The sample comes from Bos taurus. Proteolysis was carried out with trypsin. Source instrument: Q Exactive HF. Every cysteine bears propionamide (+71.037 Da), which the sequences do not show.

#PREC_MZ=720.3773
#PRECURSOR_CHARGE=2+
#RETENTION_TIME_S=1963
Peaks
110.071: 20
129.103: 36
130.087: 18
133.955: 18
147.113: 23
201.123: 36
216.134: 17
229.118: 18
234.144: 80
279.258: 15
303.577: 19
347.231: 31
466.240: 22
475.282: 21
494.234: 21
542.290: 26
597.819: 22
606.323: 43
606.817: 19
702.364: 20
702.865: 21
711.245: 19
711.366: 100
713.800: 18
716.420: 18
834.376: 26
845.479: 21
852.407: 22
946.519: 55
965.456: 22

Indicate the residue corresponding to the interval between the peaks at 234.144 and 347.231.
The spacing of 113.087 matches leucine or isoleucine (L/I), whose residue mass is 113.084.

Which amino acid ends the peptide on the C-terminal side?
That is lysine (K).

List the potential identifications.
EVAGHTEQLQISK (very strong)

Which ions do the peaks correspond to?
mz,ion
711.366,precursor-H2O++
234.144,y2
946.519,y8
606.323,y11++
129.103,y1-H2O
201.123,a2
347.231,y3
542.290,y9++
834.376,b8-H2O
147.113,y1
466.240,a5
965.456,b9
597.819,y11-NH3++
494.234,b5
475.282,y4
845.479,y7
110.071,imm H
229.118,b2
130.087,y1-NH3
716.420,y6
216.134,y2-H2O

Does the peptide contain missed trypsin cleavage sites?
No site was missed.